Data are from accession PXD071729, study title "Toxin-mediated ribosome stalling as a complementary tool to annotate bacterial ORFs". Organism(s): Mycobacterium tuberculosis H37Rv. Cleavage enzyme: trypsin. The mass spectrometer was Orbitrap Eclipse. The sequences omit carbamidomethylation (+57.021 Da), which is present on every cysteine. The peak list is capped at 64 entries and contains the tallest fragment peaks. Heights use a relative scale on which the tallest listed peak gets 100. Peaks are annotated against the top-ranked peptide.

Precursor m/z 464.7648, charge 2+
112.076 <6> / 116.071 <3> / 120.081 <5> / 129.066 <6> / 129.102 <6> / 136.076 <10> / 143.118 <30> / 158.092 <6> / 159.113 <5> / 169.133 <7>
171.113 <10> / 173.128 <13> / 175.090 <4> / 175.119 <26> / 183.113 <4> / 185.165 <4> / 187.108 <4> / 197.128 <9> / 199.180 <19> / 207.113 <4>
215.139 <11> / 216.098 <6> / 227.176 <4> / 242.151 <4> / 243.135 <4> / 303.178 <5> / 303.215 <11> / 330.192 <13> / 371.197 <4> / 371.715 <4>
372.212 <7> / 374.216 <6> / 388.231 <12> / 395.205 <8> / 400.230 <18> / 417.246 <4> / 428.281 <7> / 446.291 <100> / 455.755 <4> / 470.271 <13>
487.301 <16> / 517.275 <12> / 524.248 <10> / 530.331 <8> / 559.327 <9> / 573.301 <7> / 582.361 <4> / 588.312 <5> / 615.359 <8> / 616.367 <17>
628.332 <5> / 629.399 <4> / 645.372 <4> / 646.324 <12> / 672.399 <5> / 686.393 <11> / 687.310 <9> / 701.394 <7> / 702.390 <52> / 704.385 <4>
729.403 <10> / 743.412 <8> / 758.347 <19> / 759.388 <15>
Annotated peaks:
175.119  y(1)
303.178  y(3)
374.216  y(4)
487.301  y(5)
615.359  y(7)
686.393  y(8)
243.135  b(2)
371.197  b(4)
158.092  y(1)-NH3
470.271  y(5)-NH3
215.139  a(2)
455.755  precursor-H2O^2+
Peptide call: EIAGALAAGR
Certainty: very high, 99%
Mods: none
Molecular formula: C39H69N13O13
Monoisotopic mass: 927.5138 Da
Error: +1.4 ppm
Matched intensity: 17%
Bonds covered: 7 of 9
Observed mass: 927.515 Da
Stretches of unproven order: E1-I2, A8-G9